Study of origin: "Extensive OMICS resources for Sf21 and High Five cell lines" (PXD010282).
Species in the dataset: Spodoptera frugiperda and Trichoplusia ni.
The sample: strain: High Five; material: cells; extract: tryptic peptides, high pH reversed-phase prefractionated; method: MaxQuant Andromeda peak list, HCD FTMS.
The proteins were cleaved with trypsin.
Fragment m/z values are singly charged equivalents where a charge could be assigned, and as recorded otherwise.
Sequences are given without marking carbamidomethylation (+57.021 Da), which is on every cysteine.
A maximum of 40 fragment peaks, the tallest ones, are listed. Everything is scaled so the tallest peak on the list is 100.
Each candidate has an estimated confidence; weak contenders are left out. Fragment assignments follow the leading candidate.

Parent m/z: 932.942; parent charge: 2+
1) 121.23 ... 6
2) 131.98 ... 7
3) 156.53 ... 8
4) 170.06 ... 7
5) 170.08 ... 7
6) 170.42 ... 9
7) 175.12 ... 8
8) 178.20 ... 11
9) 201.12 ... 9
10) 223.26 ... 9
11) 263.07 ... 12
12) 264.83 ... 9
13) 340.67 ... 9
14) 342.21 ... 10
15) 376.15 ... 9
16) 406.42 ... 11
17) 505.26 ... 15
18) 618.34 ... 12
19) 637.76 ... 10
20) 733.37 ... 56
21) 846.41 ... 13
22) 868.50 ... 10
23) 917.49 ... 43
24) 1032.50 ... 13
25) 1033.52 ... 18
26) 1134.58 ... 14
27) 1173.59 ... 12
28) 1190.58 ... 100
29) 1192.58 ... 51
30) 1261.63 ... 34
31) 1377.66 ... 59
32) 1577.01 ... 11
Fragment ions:
| m/z | ion |
|---|---|
| 1190.58 | y11 |
| 733.37 | y6 |
| 917.49 | y8 |
| 1261.63 | y12 |
| 505.26 | y4 |
| 263.07 | internal M[Oxidation]D |
| 618.34 | y5 |
| 342.21 | b3 |
| 376.15 | internal DLM[Oxidation] |
| 201.12 | a2 |
| 175.12 | y1 |
Candidate sequences:
#1 LDLM[Oxidation]DAGTDAIDILCGR, probability 0.99
Mods: oxidation on M4 | Chemical formula: C76H129N21O29S2 | Theoretical neutral mass: 1863.8706 Da | Matched intensity: 50% | Bonds covered: 8 of 16 | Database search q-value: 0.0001 | Measured neutral mass: 1863.869 Da